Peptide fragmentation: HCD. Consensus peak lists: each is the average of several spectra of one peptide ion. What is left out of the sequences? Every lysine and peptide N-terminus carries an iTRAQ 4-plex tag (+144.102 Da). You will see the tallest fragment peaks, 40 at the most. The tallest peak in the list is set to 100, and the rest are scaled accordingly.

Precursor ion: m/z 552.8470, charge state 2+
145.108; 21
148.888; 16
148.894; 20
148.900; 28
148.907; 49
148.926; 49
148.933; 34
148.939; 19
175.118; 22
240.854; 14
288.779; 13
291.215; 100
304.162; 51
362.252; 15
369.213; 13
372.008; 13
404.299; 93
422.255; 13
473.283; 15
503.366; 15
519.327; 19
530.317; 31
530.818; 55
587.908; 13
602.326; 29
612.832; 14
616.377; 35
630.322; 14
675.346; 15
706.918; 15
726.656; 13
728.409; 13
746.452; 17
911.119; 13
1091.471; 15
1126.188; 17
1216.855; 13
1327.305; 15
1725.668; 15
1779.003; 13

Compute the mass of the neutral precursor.
1103.679 Da, calculated as (m/z − 1.00728) × 2.

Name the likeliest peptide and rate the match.
TINEVLK - 0.99

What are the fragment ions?
291.22 = y(1), 404.30 = y(2), 602.33 = b(4), 145.11 = whole tag, 746.45 = y(5), 473.28 = b(3), 503.37 = y(3)

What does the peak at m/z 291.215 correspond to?
m/z 291.215 = y(1); the last residue (K), charge 1+.